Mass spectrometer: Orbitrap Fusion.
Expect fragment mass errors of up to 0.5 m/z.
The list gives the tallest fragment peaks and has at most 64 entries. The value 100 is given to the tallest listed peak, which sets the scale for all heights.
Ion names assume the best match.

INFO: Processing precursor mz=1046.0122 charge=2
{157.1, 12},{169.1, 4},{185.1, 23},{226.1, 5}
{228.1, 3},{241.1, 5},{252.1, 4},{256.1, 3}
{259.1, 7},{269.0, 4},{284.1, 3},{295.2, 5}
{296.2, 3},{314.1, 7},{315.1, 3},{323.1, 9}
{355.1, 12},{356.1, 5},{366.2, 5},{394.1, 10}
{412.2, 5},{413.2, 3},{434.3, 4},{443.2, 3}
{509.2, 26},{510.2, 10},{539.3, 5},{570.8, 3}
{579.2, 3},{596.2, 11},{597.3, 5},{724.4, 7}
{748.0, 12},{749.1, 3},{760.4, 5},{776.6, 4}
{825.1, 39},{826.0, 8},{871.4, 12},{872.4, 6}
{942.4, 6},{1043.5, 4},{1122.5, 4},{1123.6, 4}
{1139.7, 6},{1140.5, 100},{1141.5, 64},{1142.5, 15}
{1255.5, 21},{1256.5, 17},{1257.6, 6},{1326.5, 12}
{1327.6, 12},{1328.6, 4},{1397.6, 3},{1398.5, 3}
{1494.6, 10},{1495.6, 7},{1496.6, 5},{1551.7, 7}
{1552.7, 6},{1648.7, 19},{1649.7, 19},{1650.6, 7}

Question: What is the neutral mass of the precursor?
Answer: Subtract 1.00728 from the m/z and multiply the result by 2: 2090.010 Da.

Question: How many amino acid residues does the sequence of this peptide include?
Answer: Number of residues: 20.

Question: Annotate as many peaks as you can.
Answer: 157.1 is a2 | 185.1 is y1 or b2 | 256.1 is y2 | 314.1 is b3 | 443.2 is b4 | 539.3 is y4 | 570.8 is y10^2 | 596.2 is y5 | 724.4 is y6 | 748.0 is y14^2 | 825.1 is y16^2 | 871.4 is y7 | 872.4 is y7 iso1 | 942.4 is y8 | 1043.5 is y9 | 1122.5 is y10-H2O | 1140.5 is y10 | 1141.5 is y10 iso1 | 1255.5 is y11 | 1256.5 is y11 iso1 | 1326.5 is y12 | 1327.6 is y12 iso1 | 1397.6 is y13 | 1398.5 is y13 iso1 | 1494.6 is y14 | 1495.6 is b15 | 1496.6 is b15 iso1 | 1551.7 is y15 | 1552.7 is b16 | 1648.7 is y16

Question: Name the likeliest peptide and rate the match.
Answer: {"ALEEPGPAADPTAFQGPWAR[+10.0083]": 0.99}